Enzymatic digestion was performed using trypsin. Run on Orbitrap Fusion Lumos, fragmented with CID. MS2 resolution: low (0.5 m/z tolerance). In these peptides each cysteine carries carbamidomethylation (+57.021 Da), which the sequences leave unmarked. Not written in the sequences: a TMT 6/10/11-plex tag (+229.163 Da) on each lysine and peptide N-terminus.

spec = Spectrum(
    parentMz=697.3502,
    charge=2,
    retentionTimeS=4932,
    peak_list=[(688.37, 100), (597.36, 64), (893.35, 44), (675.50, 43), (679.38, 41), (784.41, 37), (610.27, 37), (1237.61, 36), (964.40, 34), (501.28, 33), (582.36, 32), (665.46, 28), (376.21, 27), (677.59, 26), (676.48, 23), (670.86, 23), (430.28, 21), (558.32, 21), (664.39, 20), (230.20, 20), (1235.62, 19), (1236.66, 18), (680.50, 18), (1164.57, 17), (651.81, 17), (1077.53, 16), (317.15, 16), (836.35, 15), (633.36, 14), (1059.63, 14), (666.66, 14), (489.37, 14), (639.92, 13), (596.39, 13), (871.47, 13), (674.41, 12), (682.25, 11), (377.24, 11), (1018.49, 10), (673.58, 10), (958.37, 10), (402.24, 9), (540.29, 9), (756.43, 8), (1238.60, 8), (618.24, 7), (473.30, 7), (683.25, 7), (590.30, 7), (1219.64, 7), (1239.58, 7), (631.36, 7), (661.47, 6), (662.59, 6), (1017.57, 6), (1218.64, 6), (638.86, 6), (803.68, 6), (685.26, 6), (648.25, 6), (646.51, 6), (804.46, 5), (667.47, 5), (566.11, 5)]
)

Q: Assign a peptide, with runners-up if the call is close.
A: SLAGPESSTCR 99%

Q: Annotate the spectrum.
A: 610.27 y5, 836.35 y7, 893.35 y8, 964.40 y9, 1077.53 y10, 317.15 b1, 430.28 b2, 501.28 b3, 558.32 b4, 784.41 b6, 871.47 b7, 958.37 b8, 1059.63 b9, 1219.64 b10, 540.29 b4-H2O, 402.24 a2, 473.30 a3, 756.43 a6, 688.37 precursor-H2O++

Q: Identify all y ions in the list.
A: y5, y7, y8, y9 and y10.

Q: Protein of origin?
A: Sushi domain containing 2 (Susd2, A0A0G2K0Q8), residues 758 to 768 (shared; other genes: 1).

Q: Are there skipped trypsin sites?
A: None present.